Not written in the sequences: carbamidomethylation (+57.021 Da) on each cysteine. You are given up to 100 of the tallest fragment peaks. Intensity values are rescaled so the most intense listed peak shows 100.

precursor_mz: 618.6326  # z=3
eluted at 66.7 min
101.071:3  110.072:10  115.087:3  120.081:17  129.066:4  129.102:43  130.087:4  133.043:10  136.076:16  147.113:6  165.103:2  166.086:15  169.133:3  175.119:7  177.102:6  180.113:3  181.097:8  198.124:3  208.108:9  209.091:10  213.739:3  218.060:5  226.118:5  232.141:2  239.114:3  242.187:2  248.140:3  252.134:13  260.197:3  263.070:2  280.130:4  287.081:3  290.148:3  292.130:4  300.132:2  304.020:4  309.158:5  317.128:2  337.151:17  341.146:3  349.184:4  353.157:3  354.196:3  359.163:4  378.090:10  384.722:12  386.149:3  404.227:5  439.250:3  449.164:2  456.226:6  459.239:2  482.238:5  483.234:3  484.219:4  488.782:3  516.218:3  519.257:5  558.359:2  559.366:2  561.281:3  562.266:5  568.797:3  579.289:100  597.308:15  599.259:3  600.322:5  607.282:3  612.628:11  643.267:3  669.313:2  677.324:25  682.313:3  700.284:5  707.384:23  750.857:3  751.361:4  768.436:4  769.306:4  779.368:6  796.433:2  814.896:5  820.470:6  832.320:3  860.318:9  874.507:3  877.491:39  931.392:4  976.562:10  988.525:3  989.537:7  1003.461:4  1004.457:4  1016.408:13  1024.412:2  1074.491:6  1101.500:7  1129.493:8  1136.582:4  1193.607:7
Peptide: QPAGFCGCVGLKPSYGR
Confidence: 99%
Chemical formula: C80H124N24O23S2 | Calculated mass: 1852.8713 Da | Precursor error: +2.5 ppm | Backbone bonds with an ion: 14 of 16 | Organism: Helicobacter cinaedi
Peak annotations:
175.119	y1
232.141	y2
482.238	y4
579.289	y5
290.148	y5²⁺
707.384	y6
354.196	y6²⁺
820.470	y7
877.491	y8
439.250	y8²⁺
976.562	y9
488.782	y9²⁺
1136.582	y10
568.797	y10²⁺
1193.607	y11
597.308	y11²⁺
677.324	y12²⁺
750.857	y13²⁺
779.368	y14²⁺
814.896	y15²⁺
226.118	b2
561.281	y5-H2O
562.266	y5-NH3
208.108	b2-H2O
209.091	b2-NH3
280.130	b3-NH3
337.151	b4-NH3
483.234	b5-H2O
484.219	b5-NH3
643.267	b6-H2O
700.284	b7-H2O
860.318	b8-H2O
1016.408	b10-H2O
1129.493	b11-H2O
101.071	a1
198.124	a2
612.628	precursor-H2O³⁺
129.066	internal-AG
218.060	internal-CG
242.187	internal-LK
317.128	internal-GCV
378.090	internal-CGC
120.081	Imm-F
133.043	Imm-C(cam)
136.076	Imm-Y
751.361	y13²⁺+i

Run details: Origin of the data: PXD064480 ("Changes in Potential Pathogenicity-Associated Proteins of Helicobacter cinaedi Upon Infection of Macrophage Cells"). The sample comes from Helicobacter cinaedi CCUG 18818 = ATCC BAA-847. The proteins were cleaved with trypsin. Note that the instrument was Q Exactive HF.